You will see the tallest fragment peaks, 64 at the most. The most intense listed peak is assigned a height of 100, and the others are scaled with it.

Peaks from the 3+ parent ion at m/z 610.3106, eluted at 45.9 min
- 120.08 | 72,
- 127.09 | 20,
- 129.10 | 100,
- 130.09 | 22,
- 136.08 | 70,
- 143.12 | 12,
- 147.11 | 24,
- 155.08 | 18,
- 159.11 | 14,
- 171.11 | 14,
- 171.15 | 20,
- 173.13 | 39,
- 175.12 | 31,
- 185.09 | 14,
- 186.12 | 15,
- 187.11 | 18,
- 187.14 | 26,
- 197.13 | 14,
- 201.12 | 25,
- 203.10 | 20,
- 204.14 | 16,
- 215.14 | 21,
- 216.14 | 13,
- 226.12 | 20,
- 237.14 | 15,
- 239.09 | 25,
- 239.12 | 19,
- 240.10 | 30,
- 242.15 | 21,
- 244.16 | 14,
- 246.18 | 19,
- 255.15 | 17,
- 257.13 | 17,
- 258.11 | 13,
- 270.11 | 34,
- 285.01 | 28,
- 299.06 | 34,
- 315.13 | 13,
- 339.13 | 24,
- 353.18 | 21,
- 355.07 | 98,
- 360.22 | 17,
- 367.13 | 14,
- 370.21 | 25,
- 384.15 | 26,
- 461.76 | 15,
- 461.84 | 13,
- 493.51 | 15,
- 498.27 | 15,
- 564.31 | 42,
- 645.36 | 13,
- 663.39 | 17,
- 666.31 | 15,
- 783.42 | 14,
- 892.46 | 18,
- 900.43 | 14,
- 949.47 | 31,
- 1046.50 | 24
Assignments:
- 120.08: immonium F
- 129.10: y1-H2O
- 130.09: y1-NH3
- 147.11: y1
- 239.12: b2-H2O
- 240.10: b2-NH3
- 246.18: y2
- 257.13: b2
- 270.11: PGD internal
- 315.13: QEG internal
- 353.18: b3-NH3
- 360.22: y3
- 370.21: b3
- 384.15: PGDN internal
- 498.27: b4
- 564.31: y5
- 663.39: y6
- 666.31: b6-H2O
- 892.46: y8
- 949.47: y9
Match: QQLQEGVPGDNVGFNVK
How sure: very high
Other contenders: none found
PTMs: none | Calculated mass: 1827.9115 Da | Cleavages seen: 10 of 16 | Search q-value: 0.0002 | Measured neutral mass: 1827.910 Da | Residues whose order the peaks leave open: E5-P8, D10-N11, G13-F14

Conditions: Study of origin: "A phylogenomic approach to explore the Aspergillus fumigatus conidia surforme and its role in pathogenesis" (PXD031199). Sample details: material: conidial surface peptides (trypsin shaving); medium: potato dextrose agar. The digestion used trypsin. Instrument of acquisition: Q Exactive HF.